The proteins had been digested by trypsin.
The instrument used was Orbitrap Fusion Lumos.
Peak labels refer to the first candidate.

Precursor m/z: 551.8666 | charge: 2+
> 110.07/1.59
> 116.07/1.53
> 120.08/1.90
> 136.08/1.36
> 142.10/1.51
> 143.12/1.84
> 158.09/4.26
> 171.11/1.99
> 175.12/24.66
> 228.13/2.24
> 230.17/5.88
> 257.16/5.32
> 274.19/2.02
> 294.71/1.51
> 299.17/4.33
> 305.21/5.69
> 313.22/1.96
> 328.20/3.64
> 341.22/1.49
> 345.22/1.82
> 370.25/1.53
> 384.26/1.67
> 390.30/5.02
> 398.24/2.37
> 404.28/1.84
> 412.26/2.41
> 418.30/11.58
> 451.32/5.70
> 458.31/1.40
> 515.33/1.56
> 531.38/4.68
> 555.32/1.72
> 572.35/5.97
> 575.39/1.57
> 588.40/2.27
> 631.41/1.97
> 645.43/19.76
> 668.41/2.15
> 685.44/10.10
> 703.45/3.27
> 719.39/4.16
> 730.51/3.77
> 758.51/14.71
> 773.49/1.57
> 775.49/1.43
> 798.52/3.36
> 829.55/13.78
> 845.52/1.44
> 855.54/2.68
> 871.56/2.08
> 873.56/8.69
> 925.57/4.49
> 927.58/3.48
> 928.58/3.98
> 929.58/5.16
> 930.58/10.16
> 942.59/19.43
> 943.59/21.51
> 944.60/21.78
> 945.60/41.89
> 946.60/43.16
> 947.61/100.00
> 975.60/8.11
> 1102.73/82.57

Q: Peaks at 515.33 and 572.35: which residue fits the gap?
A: The step is 57.02; glycine (G) has residue mass 57.02 and matches it.

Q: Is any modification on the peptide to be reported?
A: Reportable modification: yes; a TMTpro tag on the N-terminus.

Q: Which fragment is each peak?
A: 175.12 is y1 +R; 274.19 is y2 +V; 345.22 is y3 +A; 458.31 is y4 +L; 515.33 is y5 +G; 572.35 is y6 +G; 685.44 is y7 +L; 418.30 is b1 +(tmtpro)-L; 531.38 is b2 +L; 588.40 is b3 +G; 645.43 is b4 +G; 758.51 is b5 +L; 829.55 is b6 +A; 158.09 is y1-NH3; 257.16 is y2-NH3; 328.20 is y3-NH3; 555.32 is y6-NH3; 668.41 is y7-NH3; 390.30 is a1; 730.51 is a5; 1102.73 is parent; 228.13 is internal LGG; 299.17 is internal GGLA; 341.22 is internal LGGL; 305.21 is cleaved tag

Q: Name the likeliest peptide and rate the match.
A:
* (tmtpro)-LLGGLAVR (prob. 0.99)

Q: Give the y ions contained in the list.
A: y1, y2, y3, y4, y5, y6 and y7.

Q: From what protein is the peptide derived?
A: Small ribosomal subunit protein uS3 (Rps3, P62908), residues 109 to 116.